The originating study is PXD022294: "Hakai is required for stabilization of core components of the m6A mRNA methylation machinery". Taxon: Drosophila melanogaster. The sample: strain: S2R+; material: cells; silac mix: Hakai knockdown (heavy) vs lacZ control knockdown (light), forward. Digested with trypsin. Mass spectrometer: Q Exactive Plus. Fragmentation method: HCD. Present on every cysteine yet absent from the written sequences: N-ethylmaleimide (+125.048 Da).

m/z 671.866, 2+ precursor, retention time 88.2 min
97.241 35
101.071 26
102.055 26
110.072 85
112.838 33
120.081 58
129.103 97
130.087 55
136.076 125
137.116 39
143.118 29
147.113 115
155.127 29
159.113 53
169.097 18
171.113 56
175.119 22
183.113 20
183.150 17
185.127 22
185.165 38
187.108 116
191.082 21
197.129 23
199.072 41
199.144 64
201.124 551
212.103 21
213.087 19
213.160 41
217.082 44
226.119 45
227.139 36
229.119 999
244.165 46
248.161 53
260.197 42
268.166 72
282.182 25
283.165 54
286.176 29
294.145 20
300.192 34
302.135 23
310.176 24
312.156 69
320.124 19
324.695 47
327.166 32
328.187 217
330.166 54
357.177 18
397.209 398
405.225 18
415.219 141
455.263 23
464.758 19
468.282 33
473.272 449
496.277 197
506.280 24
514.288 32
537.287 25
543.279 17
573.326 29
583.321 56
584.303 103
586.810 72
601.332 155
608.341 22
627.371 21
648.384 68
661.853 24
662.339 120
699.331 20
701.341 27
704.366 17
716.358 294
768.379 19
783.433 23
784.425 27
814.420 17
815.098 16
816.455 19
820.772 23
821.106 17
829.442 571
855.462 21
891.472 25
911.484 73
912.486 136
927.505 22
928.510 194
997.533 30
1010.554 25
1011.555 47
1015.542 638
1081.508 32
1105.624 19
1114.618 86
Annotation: 229.119 -> b2, 1015.542 -> y9, 829.442 -> y7, 201.124 -> a2, 473.272 -> y4, 397.209 -> b4-H2O, 716.358 -> y6, 328.187 -> b3, 496.277 -> b5-H2O, 928.510 -> y8, 601.332 -> y5, 415.219 -> b4, 187.108 -> int. VS, 147.113 -> y1, 584.303 -> y5-NH3, 129.103 -> y1-H2O, 1114.618 -> y10, 911.484 -> y8-NH3, 268.166 -> int. VSV-H2O, 583.321 -> y5-H2O, 130.087 -> y1-NH3, 159.113 -> int. VS-CO, 248.161 -> y2, 226.119 -> int. QP, 213.160 -> int. LV, 185.165 -> int. LV-CO, 300.192 -> a3, 514.288 -> b5, 327.166 -> int. PQT, 997.533 -> y9-H2O, 286.176 -> int. VSV, 101.071 -> Imm-Q, 310.176 -> b3-H2O, 455.263 -> y4-H2O, 627.371 -> b6, 699.331 -> y6-NH3, 464.758 -> y8²⁺, 169.097 -> int. VS-H2O, 357.177 -> int. IDQ
Best match: DLVSVIDQPQTK
Confidence in the match: confident, 99%
Mods: none; Calculated mass: 1341.7140 Da; Cleavages seen: 9 of 11; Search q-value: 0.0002; Organism: Drosophila melanogaster; Neutral mass: 1341.717 Da